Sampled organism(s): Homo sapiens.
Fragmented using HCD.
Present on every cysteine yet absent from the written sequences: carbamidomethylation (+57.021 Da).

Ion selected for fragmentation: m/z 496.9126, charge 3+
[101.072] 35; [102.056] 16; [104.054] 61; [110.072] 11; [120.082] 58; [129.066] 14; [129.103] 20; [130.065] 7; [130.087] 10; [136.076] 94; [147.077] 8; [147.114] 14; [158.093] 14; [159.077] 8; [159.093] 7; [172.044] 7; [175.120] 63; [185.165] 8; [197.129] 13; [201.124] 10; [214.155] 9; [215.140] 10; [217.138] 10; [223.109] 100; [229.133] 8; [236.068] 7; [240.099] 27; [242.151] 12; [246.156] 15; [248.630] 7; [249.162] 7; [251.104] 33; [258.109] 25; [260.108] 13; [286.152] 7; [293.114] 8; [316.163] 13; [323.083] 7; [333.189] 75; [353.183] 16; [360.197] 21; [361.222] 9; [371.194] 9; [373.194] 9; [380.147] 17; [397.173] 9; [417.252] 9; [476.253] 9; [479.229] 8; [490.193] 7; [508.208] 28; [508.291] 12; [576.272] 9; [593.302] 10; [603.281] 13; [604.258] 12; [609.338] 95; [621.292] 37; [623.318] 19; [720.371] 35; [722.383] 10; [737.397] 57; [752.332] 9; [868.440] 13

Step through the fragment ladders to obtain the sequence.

The neutral mass is 1487.716 Da for the 3+ precursor at m/z 496.9126.

y ladder (C-terminus first), start = water + proton (19.018):
y1 175.120: +156.102 = R
y2 246.156: +71.036 = A
y3 333.189: +87.033 = S
y5 609.338: +276.149 = a gap, perhaps L/I + Y
y6 737.397: +128.059 = Q
y7 868.440: +131.043 = M
Last y -> MH+ (whole peptide): 620.28 = an unread stretch

b series, N-terminal residue first, counted from a proton (1.007):
b2 251.104: +250.097 = a gap, perhaps S + Y
b3 380.147: +129.043 = E
b4 508.208: +128.061 = Q
b5 621.292: +113.084 = L/I
b6 752.332: +131.040 = M

Partial sequence: [250.097]EQLMQ[276.149]SAR. Each L may be isoleucine.

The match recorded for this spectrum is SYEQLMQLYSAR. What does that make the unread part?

The gap of 250.097 is SY, calculated 250.095.
The gap of 276.149 is LY, calculated 276.147.
The whole peptide comes to 1487.708 Da, against 1487.716 measured.

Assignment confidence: near certain, 99%
Annotated peaks: [(175.120, "y1"), (246.156, "y2"), (333.189, "y3"), (248.630, "y4++"), (609.338, "y5"), (737.397, "y6"), (868.440, "y7"), (251.104, "b2"), (380.147, "b3"), (508.208, "b4"), (621.292, "b5"), (752.332, "b6"), (158.093, "y1-NH3"), (229.133, "y2-NH3"), (316.163, "y3-NH3"), (479.229, "y4-NH3"), (720.371, "y6-NH3"), (360.197, "y6-H2O++"), (490.193, "b4-H2O"), (603.281, "b5-H2O"), (604.258, "b5-NH3"), (223.109, "a2"), (159.077, "int. SA"), (214.155, "int. QL-CO"), (240.099, "int. EQ-H2O"), (242.151, "int. QL"), (258.109, "int. EQ"), (260.108, "int. MQ"), (293.114, "int. YE"), (353.183, "int. EQL-H2O"), (371.194, "int. EQL"), (373.194, "int. QLM"), (101.072, "imm. Q"), (102.056, "imm. E"), (104.054, "imm. M"), (136.076, "imm. Y")]